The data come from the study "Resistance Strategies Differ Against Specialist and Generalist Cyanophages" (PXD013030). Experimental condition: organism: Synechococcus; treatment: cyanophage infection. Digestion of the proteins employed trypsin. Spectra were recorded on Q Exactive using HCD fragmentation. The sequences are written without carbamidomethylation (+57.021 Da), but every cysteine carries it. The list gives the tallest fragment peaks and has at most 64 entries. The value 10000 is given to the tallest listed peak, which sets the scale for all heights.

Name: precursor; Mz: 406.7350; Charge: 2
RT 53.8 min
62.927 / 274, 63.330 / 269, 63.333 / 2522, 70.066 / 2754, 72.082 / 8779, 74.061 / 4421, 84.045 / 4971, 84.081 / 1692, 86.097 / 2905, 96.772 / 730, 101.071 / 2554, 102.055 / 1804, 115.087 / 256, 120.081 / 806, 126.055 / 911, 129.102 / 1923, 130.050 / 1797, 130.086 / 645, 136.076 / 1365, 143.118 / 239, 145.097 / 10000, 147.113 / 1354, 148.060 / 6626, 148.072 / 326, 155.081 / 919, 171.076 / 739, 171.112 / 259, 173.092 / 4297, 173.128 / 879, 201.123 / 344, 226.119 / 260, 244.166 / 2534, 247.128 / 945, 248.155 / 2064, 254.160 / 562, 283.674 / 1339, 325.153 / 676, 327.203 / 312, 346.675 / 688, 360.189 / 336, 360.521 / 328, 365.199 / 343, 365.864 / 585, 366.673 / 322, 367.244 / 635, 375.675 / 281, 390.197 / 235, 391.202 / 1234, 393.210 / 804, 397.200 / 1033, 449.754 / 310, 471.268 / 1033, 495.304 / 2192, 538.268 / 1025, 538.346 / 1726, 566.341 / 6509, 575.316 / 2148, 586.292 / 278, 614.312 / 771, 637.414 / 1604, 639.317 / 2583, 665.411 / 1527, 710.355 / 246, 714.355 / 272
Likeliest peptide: RPIQAVE (strong, 95%)
Calculated mass: 811.4552 Da
Explained intensity: 49%
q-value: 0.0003
Residues whose order the peaks leave open: R1-P2
Peak assignments:
62.927 / 274 (n/a), 63.330 / 269 (n/a), 63.333 / 2522 (n/a), 70.066 / 2754 (P immonium), 72.082 / 8779 (V immonium), 74.061 / 4421 (n/a), 84.045 / 4971 (E-H2O immonium), 84.081 / 1692 (n/a), 86.097 / 2905 (L/I immonium), 96.772 / 730 (n/a), 101.071 / 2554 (Q immonium), 102.055 / 1804 (E immonium), 115.087 / 256 (n/a), 120.081 / 806 (n/a), 126.055 / 911 (n/a), 129.102 / 1923 (n/a), 130.050 / 1797 (y1-H2O), 130.086 / 645 (n/a), 136.076 / 1365 (n/a), 143.118 / 239 (n/a), 145.097 / 10000 (n/a), 147.113 / 1354 (n/a), 148.060 / 6626 (y1), 148.072 / 326 (n/a), 155.081 / 919 (n/a), 171.076 / 739 (n/a), 171.112 / 259 (n/a), 173.092 / 4297 (n/a), 173.128 / 879 (n/a), 201.123 / 344 (n/a), 226.119 / 260 (n/a), 244.166 / 2534 (n/a), 247.128 / 945 (y2), 248.155 / 2064 (b4++), 254.160 / 562 (b2), 283.674 / 1339 (b5++), 325.153 / 676 (n/a), 327.203 / 312 (n/a), 346.675 / 688 (n/a), 360.189 / 336 (n/a), 360.521 / 328 (n/a), 365.199 / 343 (n/a), 365.864 / 585 (n/a), 366.673 / 322 (n/a), 367.244 / 635 (b3), 375.675 / 281 (n/a), 390.197 / 235 (n/a), 391.202 / 1234 (n/a), 393.210 / 804 (n/a), 397.200 / 1033 (n/a), 449.754 / 310 (n/a), 471.268 / 1033 (n/a), 495.304 / 2192 (b4), 538.268 / 1025 (n/a), 538.346 / 1726 (a5), 566.341 / 6509 (b5), 575.316 / 2148 (n/a), 586.292 / 278 (n/a), 614.312 / 771 (n/a), 637.414 / 1604 (a6), 639.317 / 2583 (n/a), 665.411 / 1527 (b6), 710.355 / 246 (n/a), 714.355 / 272 (n/a)